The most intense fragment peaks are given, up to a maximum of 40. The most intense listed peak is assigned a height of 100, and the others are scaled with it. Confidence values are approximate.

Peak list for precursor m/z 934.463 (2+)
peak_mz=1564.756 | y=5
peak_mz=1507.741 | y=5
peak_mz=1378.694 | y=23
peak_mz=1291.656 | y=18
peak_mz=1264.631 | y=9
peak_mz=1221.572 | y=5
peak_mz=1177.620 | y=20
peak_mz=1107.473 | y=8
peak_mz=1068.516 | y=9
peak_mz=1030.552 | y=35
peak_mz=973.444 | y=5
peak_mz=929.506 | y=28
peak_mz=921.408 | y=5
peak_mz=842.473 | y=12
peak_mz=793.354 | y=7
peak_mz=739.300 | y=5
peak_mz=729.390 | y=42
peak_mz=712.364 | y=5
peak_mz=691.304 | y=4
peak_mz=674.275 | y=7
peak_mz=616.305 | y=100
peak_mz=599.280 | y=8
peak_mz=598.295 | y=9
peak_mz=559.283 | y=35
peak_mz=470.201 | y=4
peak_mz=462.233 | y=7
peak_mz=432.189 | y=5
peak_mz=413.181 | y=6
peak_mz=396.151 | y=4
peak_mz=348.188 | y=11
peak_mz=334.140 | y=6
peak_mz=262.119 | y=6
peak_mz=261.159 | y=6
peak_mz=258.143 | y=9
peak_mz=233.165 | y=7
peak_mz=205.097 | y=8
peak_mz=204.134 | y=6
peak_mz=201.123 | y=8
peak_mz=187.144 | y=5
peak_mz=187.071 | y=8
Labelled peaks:
204.134 y2
348.188 y4
462.233 y5
559.283 y6
616.305 y7
729.390 y8
842.473 y9
929.506 y10
1030.552 y11
1177.620 y12
1291.656 y13
1378.694 y14
1507.741 y15
1564.756 y16
691.304 b7
598.295 y7-H2O
599.280 y7-NH3
712.364 y8-NH3
674.275 b7-NH3
921.408 b9-H2O
187.071 GE internal
201.123 SI internal
205.097 GF internal
262.119 NF internal
334.140 FGE internal
413.181 PNGSG internal
Leading candidate: VGFGESNFTSIIGPNGSGK
ID confidence: almost certain
Chemical formula: C82H126N22O28
Calculated monoisotopic mass: 1866.9112 Da
Explained intensity: 83%
Bonds covered: 14 of 18
Protein match: Structural maintenance of chromosomes protein 1 (SMC1, P32908)
Position in protein: 21-39
Organism: Saccharomyces cerevisiae
Measured neutral mass: 1866.911 Da

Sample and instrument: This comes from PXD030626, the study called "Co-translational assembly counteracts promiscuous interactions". Sample: Saccharomyces cerevisiae. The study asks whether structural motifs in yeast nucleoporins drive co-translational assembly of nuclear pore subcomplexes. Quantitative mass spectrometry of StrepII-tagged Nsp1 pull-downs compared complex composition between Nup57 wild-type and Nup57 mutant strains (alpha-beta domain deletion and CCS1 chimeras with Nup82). Conditions of this sample: material: affinity pull-down eluate. Enzymatic digestion was performed using trypsin. Data were collected on Orbitrap Fusion Lumos. Charge deconvolution was applied to those fragments whose charge was readable.